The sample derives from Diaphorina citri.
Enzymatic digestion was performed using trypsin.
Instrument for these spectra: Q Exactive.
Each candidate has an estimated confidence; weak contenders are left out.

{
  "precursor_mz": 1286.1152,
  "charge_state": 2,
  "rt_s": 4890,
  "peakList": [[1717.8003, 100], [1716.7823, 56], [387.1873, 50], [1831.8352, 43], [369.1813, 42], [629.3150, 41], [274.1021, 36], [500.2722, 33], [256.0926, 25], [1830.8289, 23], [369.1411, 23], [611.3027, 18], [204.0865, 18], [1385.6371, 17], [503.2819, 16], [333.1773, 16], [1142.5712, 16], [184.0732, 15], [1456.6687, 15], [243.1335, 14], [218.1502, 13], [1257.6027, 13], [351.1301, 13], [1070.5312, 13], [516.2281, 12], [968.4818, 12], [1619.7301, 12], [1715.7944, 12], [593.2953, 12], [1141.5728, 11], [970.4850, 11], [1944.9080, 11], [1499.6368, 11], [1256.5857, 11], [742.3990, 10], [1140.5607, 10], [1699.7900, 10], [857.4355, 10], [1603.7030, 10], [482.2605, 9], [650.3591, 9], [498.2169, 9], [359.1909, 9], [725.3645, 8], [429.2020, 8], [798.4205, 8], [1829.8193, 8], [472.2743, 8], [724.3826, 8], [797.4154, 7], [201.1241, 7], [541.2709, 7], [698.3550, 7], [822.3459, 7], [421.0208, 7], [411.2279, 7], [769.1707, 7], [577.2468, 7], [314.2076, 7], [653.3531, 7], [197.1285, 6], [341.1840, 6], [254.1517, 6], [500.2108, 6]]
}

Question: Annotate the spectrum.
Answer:
ion	m/z
b4	387.1873
b4-H2O	369.1813
b6	629.3150
b3	274.1021
b5	500.2722
b3-H2O	256.0926
b6-H2O	611.3027
y5	503.2819
y3	333.1773
y11 2nd isotope	1142.5712
y2	218.1502
y9	968.4818
y16	1715.7944
y11 isotope	1141.5728
b7	742.3990
y11	1140.5607
b5-H2O	482.2605
a4	359.1909
y17	1829.8193
a5	472.2743
b7-H2O	724.3826
y7	797.4154
y2-NH3	201.1241
internal SLI	314.2076

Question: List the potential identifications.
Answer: DASLIEINPYAEDATGNFFGLDAK
Match probability: 99%
Runners-up: none found

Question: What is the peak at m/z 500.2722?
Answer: Peak m/z 500.2722 -> b5: the first 5 residues (DASLI), charge 1+.

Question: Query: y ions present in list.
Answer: y2, y3, y5, y7, y9, y11, y16 and y17.